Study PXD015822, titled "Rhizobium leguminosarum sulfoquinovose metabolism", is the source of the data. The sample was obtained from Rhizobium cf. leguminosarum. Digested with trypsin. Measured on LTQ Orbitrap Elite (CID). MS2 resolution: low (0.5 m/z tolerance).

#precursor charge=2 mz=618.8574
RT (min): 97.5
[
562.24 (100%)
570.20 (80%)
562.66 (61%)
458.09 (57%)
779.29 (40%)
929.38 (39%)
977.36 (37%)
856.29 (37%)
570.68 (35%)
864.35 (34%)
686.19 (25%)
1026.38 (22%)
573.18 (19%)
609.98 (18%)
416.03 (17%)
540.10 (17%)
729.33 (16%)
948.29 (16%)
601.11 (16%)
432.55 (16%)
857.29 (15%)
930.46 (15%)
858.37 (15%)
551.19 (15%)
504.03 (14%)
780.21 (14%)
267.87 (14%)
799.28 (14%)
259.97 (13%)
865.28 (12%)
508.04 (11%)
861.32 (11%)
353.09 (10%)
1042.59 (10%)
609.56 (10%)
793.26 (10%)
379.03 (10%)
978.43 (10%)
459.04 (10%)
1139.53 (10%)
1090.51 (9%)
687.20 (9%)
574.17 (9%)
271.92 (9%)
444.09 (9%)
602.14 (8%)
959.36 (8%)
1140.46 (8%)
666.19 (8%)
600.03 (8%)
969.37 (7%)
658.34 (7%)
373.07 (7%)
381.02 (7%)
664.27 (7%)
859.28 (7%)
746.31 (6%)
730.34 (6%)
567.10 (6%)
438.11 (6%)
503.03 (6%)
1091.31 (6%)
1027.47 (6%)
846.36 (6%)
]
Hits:
1) LPGLGLIDWPR (confidence 95%)
2) LPGLGLLDWPR (confidence 5%)
I/L variants: identical fragment masses.
Mods: none | Molecular formula: C59H93N15O14 | Theoretical neutral mass: 1235.7026 Da | Precursor mass error: -1.9 ppm | Observed mass: 1235.700 Da
Explained peaks for the leading candidate: 562.24 -> y10^2+, 458.09 -> y3, 779.29 -> b8, 856.29 -> y7, 686.19 -> y5, 1026.38 -> y9, 573.18 -> y4, 609.98 -> prec-H2O^2+, 857.29 -> y7 iso1, 551.19 -> b6, 780.21 -> b8 iso1, 267.87 -> b3, 799.28 -> y6, 353.09 -> a4, 459.04 -> y3 iso1, 687.20 -> y5 iso1, 574.17 -> y4 iso1, 271.92 -> y2, 969.37 -> y8, 381.02 -> b4, 664.27 -> b7, 438.11 -> b5, 1027.47 -> y9 iso1